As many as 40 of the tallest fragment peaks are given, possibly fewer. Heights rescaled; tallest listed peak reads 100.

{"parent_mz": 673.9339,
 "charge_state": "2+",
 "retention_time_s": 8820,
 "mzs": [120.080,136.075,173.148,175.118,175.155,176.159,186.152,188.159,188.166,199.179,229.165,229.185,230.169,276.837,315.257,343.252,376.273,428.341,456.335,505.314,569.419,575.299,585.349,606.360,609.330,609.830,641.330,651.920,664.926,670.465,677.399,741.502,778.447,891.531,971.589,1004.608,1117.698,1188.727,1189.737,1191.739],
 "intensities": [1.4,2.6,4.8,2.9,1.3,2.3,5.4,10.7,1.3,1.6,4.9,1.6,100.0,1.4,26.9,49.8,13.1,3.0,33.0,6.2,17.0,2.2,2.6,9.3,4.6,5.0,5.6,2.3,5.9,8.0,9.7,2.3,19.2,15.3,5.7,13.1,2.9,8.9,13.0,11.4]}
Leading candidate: (tmt)-LLLTATEK(tmt) (confident, 99%)
Modifications: a TMT 6/10/11-plex tag on the N-terminus and a TMT 6/10/11-plex tag on K8
Molecular formula: C56[13C]8H113N11[15N]2O17
Theoretical neutral mass: 1345.8586 Da
Mass error: -4.0 ppm
Backbone bonds with an ion: 7 of 7
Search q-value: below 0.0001
Precursor neutral mass: 1345.853 Da
Order not fixed by the main ion series: none
Identified fragments: whole tag = 230.169, a1 = 315.257, b1 = 343.252, y1 = 376.273, a2 = 428.341, b2 = 456.335, y2 = 505.314, b3 = 569.419, y3 = 606.360, precursor-H2O++ = 664.926, b4 = 670.465, y4 = 677.399, b5 = 741.502, y5 = 778.447, y6 = 891.531, b7 = 971.589, y7 = 1004.608

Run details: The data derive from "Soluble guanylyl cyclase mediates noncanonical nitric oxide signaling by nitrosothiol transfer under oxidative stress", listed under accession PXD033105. The study's record names Mus musculus and Rattus norvegicus. Digestion of the proteins employed trypsin. Acquired on Q Exactive HF.